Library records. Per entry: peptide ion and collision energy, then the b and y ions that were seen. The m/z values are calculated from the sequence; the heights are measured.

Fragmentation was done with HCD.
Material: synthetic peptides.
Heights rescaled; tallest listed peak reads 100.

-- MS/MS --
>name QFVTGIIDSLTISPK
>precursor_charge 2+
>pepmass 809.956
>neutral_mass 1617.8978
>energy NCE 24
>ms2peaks
* 147.113 1.9 (y1)
* 244.166 16.6 (y2)
* 276.134 49.2 (b2)
* 331.198 32.8 (y3)
* 375.203 43.3 (b3)
* 444.282 4.6 (y4)
* 476.250 10.2 (b4)
* 533.272 6.0 (b5)
* 543.824 1.1 (y10^2+)
* 545.329 11.5 (y5)
* 572.335 0.9 (y11^2+)
* 622.858 11.2 (y12^2+)
* 646.356 16.7 (b6)
* 658.413 4.4 (y6)
* 672.393 4.8 (y13^2+)
* 745.445 14.6 (y7)
* 745.927 0.9 (y14^2+)
* 759.440 5.0 (b7)
* 860.472 47.9 (y8)
* 874.467 2.6 (b8)
* 973.556 100.0 (y9)
* 1074.583 1.5 (b10)
* 1086.641 19.1 (y10)
* 1143.662 57.6 (y11)
* 1175.631 1.3 (b11)
* 1244.710 85.7 (y12)
* 1288.715 1.0 (b12)
* 1343.778 44.8 (y13)
* 1375.747 2.2 (b13)
* 1490.846 2.1 (y14)

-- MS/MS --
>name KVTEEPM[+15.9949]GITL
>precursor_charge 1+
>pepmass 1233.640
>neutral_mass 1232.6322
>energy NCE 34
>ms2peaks
* 233.150 4.4 (y2)
* 329.218 4.0 (b3)
* 458.261 5.1 (b4)
* 587.304 35.4 (b5)
* 647.343 100.0 (y6)
* 684.356 4.6 (b6)
* 776.386 4.8 (y7)
* 831.392 6.8 (b7)
* 888.413 6.8 (b8)
* 1001.497 18.7 (b9)
* 1102.545 3.8 (b10)

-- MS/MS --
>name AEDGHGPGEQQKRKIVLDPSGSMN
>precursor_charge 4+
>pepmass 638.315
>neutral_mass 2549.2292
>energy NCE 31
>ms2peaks
* 133.061 90.5 (y1)
* 201.087 6.4 (b2)
* 264.101 9.1 (y2)
* 316.114 1.5 (b3)
* 351.133 0.7 (y3)
* 408.155 0.6 (y4)
* 489.699 0.4 (b10^2+)
* 510.194 8.6 (b5)
* 544.613 0.7 (b15^3+)
* 567.216 6.2 (b6)
* 577.636 0.7 (b16^3+)
* 610.656 0.6 (y16^3+)
* 615.331 1.9 (b17^3+)
* 629.663 0.9 (y17^3+)
* 653.673 14.8 (b18^3+)
* 662.014 1.7 (y18^3+)
* 681.021 2.2 (y19^3+)
* 686.024 2.4 (b19^3+)
* 715.035 14.0 (b20^3+)
* 734.042 31.1 (b21^3+)
* 763.052 100.0 (b22^3+)
* 806.733 16.4 (b23^3+)
* 816.416 1.5 (b15^2+)
* 850.333 1.8 (b9)
* 865.950 2.2 (b16^2+)
* 922.492 2.9 (b17^2+)
* 980.006 14.1 (b18^2+)
* 992.518 2.0 (y18^2+)
* 1072.048 1.3 (b20^2+)
* 1100.559 1.9 (b21^2+)
* 1144.075 6.4 (b22^2+)

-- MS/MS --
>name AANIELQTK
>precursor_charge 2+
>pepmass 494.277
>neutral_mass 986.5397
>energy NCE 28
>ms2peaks
* 143.081 33.7 (b2)
* 147.113 17.0 (y1)
* 248.160 14.5 (y2)
* 257.124 36.3 (b3)
* 366.219 3.5 (y6^2+)
* 370.208 8.7 (b4)
* 376.219 8.1 (y3)
* 423.240 15.7 (y7^2+)
* 458.759 6.5 (y8^2+)
* 489.303 39.5 (y4)
* 499.251 4.3 (b5)
* 618.346 100.0 (y5)
* 731.430 37.7 (y6)
* 845.473 50.1 (y7)
* 916.510 3.8 (y8)

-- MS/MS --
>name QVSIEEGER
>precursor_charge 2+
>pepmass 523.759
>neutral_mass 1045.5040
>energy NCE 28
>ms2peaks
* 175.119 10.5 (y1)
* 228.134 11.2 (b2)
* 315.166 1.0 (b3)
* 361.183 11.7 (y3)
* 410.196 1.6 (y7^2+)
* 490.226 17.3 (y4)
* 619.268 43.4 (y5)
* 732.352 8.8 (y6)
* 819.384 100.0 (y7)
* 918.453 1.9 (y8)

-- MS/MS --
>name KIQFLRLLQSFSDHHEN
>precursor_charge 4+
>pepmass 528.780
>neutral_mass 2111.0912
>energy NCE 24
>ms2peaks
* 133.061 40.2 (y1)
* 262.103 7.0 (y2)
* 268.614 15.3 (y4^2+)
* 369.644 19.0 (y6^2+)
* 399.162 5.8 (y3)
* 443.178 9.7 (y7^2+)
* 486.694 8.4 (y8^2+)
* 506.837 14.7 (b8^2+)
* 536.221 13.5 (y4)
* 570.866 24.5 (b9^2+)
* 614.382 77.4 (b10^2+)
* 617.672 37.9 (b15^3+)
* 624.311 46.5 (y15^3+)
* 651.248 12.7 (y5)
* 660.687 54.8 (b16^3+)
* 662.006 100.0 (y16^3+)
* 687.916 18.1 (b11^2+)
* 738.280 46.8 (y6)
* 788.946 18.3 (b13^2+)
* 972.381 6.4 (y8)